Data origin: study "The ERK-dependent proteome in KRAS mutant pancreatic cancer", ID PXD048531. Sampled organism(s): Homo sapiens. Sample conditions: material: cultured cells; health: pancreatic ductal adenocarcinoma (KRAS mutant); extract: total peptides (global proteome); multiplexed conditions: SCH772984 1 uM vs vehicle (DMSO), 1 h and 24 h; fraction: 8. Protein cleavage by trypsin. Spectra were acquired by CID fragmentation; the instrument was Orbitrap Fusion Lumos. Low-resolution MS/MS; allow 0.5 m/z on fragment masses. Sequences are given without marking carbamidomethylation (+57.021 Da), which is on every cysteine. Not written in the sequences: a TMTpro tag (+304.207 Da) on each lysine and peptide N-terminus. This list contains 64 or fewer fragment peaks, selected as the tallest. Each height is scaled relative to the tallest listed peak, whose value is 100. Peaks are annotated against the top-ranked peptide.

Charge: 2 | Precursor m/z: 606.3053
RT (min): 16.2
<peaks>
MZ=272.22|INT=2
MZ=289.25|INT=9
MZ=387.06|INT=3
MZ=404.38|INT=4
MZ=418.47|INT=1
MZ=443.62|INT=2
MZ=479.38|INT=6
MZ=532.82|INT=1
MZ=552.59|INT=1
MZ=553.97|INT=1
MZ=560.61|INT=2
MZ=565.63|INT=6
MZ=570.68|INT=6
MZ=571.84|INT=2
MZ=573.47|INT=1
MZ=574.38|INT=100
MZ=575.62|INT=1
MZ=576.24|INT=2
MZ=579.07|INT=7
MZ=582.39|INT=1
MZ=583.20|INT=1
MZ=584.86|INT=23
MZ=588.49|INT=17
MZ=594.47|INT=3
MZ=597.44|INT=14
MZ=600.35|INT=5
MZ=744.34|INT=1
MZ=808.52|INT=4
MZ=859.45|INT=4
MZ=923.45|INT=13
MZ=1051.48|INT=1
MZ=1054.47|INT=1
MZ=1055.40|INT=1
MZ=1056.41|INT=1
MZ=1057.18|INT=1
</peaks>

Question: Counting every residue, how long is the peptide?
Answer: 7 residues.

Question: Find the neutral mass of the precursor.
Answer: The value is 1210.596 Da, the product of (m/z − 1.00728) and 2.

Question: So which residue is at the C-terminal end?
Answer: Arginine, symbol R.

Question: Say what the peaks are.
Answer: 597.44 precursor-H2O++; 923.45 b5; 289.25 y2; 565.63 b2; 404.38 y3; 808.52 b4

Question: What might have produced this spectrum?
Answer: LM(ox)QDDNR [98%]

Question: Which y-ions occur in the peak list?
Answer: y2 and y3.

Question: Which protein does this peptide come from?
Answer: Alpha-mannosidase 2 (MAN2A1, Q16706), residues 958 to 964 (shared; other genes: 1).

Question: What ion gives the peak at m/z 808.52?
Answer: m/z 808.52 is assigned as b4, that is, the first 4 residues (LMQD), charge 1+.

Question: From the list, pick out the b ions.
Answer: b2, b4 and b5.